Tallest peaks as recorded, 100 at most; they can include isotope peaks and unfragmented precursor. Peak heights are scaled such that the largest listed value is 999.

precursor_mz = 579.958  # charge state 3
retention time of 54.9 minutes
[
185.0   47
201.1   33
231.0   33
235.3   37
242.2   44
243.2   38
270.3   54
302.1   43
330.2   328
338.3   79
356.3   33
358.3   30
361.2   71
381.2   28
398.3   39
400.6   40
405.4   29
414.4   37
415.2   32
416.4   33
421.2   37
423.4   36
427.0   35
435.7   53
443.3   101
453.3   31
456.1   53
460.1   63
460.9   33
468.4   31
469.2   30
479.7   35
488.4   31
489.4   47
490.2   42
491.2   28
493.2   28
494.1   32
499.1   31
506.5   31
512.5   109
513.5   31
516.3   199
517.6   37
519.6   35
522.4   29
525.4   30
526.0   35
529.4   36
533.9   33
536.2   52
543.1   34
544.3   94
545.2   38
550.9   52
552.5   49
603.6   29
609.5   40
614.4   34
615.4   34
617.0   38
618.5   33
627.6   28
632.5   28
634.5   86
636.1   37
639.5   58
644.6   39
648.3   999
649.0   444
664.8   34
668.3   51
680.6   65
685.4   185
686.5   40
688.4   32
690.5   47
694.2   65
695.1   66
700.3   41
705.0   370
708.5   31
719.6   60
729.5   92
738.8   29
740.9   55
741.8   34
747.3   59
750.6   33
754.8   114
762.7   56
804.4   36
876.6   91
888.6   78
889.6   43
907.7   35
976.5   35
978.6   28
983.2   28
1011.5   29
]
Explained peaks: 361.2: y3 +ADR | 648.3: y11^2+ | 705.0: y12^2+ +I | 754.8: y13^2+ +V | 231.0: b2 +DD | 330.2: b3 +V | 443.3: b4 +I
Interpretation: DDVIPWHTSVQVADR (95%)
Share of listed intensity explained: 30%; Cleavages seen: 4 of 14; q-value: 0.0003; Neutral mass: 1736.852 Da; Order not shown by the fragments: P5-V12, A13-R15

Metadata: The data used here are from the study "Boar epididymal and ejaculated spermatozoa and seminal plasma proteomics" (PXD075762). Sample from Sus scrofa domesticus. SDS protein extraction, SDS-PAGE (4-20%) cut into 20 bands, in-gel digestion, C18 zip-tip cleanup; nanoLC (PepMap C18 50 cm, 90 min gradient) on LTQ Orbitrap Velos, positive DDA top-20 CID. Recorded for this sample: strain: Pietrain; material: epididymal spermatozoa; health: mature fertile; fraction: gel band 14; extract: SDS extraction, SDS-PAGE in-gel tryptic digest. The sample was digested using trypsin. Fragmentation: CID; instrument: LTQ Orbitrap Velos. Low-resolution MS/MS; allow 0.5 m/z on fragment masses.